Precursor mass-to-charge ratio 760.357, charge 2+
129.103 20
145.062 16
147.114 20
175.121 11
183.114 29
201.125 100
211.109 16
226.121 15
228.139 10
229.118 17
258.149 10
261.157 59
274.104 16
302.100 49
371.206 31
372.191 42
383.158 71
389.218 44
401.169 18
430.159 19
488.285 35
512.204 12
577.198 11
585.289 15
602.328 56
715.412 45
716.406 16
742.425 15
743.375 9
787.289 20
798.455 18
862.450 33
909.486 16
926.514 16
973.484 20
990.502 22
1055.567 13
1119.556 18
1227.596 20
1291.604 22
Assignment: EVD[Carbamidomethyl]EQM[Oxidation]LNVQNK
Conf.: fairly high
Modified residues: carbamidomethylation on D3 and oxidation on M6
Chemical formula: C61H102N18O25S
Monoisotopic mass: 1518.6984 Da
Labelled peaks: [(147.114, "y1"), (261.157, "y2"), (389.218, "y3"), (488.285, "y4"), (602.328, "y5"), (715.412, "y6"), (862.450, "y7"), (990.502, "y8"), (1119.556, "y9"), (1291.604, "y10"), (229.118, "b2"), (401.169, "b3"), (129.103, "y1-H2O"), (371.206, "y3-H2O"), (372.191, "y3-NH3"), (798.455, "y7-CH4SO"), (926.514, "y8-CH4SO"), (973.484, "y8-NH3"), (1227.596, "y10-CH4SO"), (211.109, "b2-H2O"), (383.158, "b3-H2O"), (512.204, "b4-H2O"), (787.289, "b6-H2O"), (201.125, "a2"), (274.104, "D[Carbamidomethyl]E-CO internal"), (302.100, "D[Carbamidomethyl]E internal"), (430.159, "D[Carbamidomethyl]EQ internal"), (577.198, "D[Carbamidomethyl]EQM[Oxidation] internal")]

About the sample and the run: Sample origin: Homo sapiens. Sample conditions: strain: LNCaP; material: cells; health: prostate cancer; genotype: overexpression of 3xFlag-VSTM2L; treatment: anti-Flag pull-down of VSTM2L; extract: anti-Flag immunoprecipitate, gel bands. Digestion enzyme: trypsin. These are HCD spectra acquired on Q Exactive HF.